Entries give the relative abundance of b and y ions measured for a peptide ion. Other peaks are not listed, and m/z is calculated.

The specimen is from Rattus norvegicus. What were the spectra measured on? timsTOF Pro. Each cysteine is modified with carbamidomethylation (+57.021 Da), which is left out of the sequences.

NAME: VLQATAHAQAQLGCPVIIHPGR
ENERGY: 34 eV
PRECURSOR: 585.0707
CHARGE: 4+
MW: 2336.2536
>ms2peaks
[290.172,20] (y5++),[329.193,88] (y3),[341.218,15] (b3),[444.774,23] (y8++)
[466.252,55] (y4),[496.270,16] (b10++),[513.303,12] (b5),[524.790,10] (y9++)
[553.300,32] (y10++),[560.299,15] (b11++),[579.336,85] (y5),[609.842,17] (y11++)
[616.841,29] (b12++),[645.352,17] (b13++),[673.872,14] (y12++),[692.420,70] (y6)
[709.390,21] (y13++),[791.489,20] (y7),[792.436,12] (b8),[808.938,18] (y15++)
[823.428,14] (b16++),[877.468,18] (y16++),[888.541,100] (y8),[991.532,7] (b10)
[1048.572,29] (y9),[1105.594,22] (y10),[1119.600,18] (y21++),[1218.678,12] (y11)
[1417.773,10] (y13)

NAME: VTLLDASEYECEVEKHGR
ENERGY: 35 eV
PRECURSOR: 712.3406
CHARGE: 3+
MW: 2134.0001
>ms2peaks
[314.207,31] (b3),[369.199,31] (y3),[497.294,24] (y4),[700.388,20] (b7)
[725.405,17] (y6),[761.833,35] (y12++),[797.352,45] (y13++),[829.430,59] (b8)
[854.448,31] (y7),[854.865,74] (y14++),[911.407,52] (y15++),[967.949,100] (y16++)
[1014.479,31] (y8),[1018.473,52] (y17++),[1306.584,23] (y10)

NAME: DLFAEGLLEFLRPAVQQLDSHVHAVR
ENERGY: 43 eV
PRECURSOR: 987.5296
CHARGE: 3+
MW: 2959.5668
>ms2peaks
[576.266,29] (b5),[581.310,100] (y10++),[718.411,69] (y6),[746.372,62] (b7)
[856.969,83] (y15++),[920.470,29] (y8),[987.045,68] (y17++),[1051.566,65] (y18++)

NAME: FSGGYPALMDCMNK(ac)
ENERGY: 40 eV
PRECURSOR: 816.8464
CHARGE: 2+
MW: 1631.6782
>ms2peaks
[292.129,57] (b3),[303.166,100] (y2),[349.151,52] (b4),[434.207,47] (y3)
[512.214,95] (b5),[594.237,54] (y4),[609.267,32] (b6),[680.304,53] (b7)
[709.264,90] (y5),[793.388,94] (b8),[840.305,25] (y6),[924.428,47] (b9)
[953.389,45] (y7),[1024.426,23] (y8),[1039.455,38] (b10),[1121.479,74] (y9)
[1199.486,6] (b11),[1284.542,27] (y10),[1330.526,21] (b12),[1341.564,29] (y11)
[1398.585,34] (y12),[1444.569,12] (b13)

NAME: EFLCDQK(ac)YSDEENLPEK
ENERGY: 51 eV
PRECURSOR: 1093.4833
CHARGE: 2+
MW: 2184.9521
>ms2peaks
[277.118,12] (b2),[373.208,100] (y3),[390.202,85] (b3),[486.292,40] (y4)
[550.233,70] (b4),[600.335,89] (y5),[665.260,37] (b5),[729.378,75] (y6)
[793.319,70] (b6),[858.420,68] (y7),[963.424,55] (b7),[973.447,30] (y8)
[1060.479,80] (y9),[1126.487,39] (b8),[1223.543,50] (y10),[1328.546,23] (b10)
[1393.648,76] (y11),[1521.707,63] (y12)

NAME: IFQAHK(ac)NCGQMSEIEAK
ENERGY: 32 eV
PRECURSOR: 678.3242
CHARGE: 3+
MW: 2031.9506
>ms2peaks
[261.160,57] (b2),[347.193,72] (y3),[389.218,49] (b3),[460.277,49] (y4)
[496.740,68] (y9++),[521.250,79] (b8++),[549.761,69] (b9++),[576.755,45] (y10++)
[589.319,41] (y5),[613.790,63] (b10++),[676.351,60] (y6),[679.311,56] (b11++)
[718.829,100] (y12++),[767.420,56] (b6),[787.359,42] (y13++),[807.392,52] (y7)
[822.877,73] (y14++),[881.463,17] (b7),[886.906,80] (y15++),[935.450,26] (y8)
[960.441,63] (y16++),[992.472,41] (y9),[1041.493,7] (b8),[1098.515,21] (b9)
[1152.502,33] (y10),[1226.573,47] (b10),[1266.545,36] (y11)

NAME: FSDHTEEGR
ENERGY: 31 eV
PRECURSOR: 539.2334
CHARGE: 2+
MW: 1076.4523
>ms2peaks
[232.140,20] (y2),[350.135,10] (b3),[361.183,17] (y3),[487.194,11] (b4)
[490.226,33] (y4),[588.241,19] (b5),[591.273,100] (y5),[717.284,11] (b6)
[728.332,29] (y6),[843.359,23] (y7),[846.326,14] (b7),[903.348,5] (b8)
[930.391,21] (y8)